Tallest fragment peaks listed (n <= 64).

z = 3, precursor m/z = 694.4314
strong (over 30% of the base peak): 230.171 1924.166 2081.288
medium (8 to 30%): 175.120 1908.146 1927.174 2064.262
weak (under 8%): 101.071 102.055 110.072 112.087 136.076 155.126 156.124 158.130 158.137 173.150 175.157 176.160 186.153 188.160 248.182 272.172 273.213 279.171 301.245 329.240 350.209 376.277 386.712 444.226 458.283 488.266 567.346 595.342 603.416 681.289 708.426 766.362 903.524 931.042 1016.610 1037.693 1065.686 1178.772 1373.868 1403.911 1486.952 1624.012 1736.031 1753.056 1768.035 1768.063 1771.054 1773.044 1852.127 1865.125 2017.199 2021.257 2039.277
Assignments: y1 175.12 | y3 603.42 | y7 903.52 | y8 1016.61 | y9 1373.87 | y10 1486.95 | y11 1624.01 | y12 1753.06 | b1 329.24 | b2 458.28 | b3 595.34 | b4 708.43 | b5 1065.69 | b6 1178.77 | y12-NH3 1736.03 | a1 301.25 | a3 567.35 | a5 1037.69 | parent 2081.29 | E immonium 102.06 | H immonium 110.07 | R-NH3 immonium 112.09 | intact tag 230.17
Best hit: (+229.16)-VEHIK(+229.16)LGGGEK(+229.16)AR
Chance of being right: 99%
Modified residues: a TMT 6/10/11-plex tag on the N-terminus, a TMT 6/10/11-plex tag on K5 and a TMT 6/10/11-plex tag on K11
Elemental formula: C84[13C]12H164N23[15N]3O24
Precursor error: -0.1 ppm
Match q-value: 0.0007

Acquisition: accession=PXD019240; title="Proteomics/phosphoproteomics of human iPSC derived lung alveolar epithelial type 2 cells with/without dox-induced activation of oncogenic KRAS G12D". The sample was obtained from Homo sapiens. Sample conditions: strain: iPSC line with NKX2-1 GFP and SFTPC tdTomato reporters; material: iPSC-derived alveolar epithelial type 2 cells; genotype: doxycycline-inducible KRAS G12D in AAVS1; extract: whole proteome; tmt mix: doxycycline vs vehicle. Proteolysis: trypsin. What were the spectra measured on? Q Exactive HF-X. Fragment peaks have been charge-reduced to 1+ wherever their charge could be determined.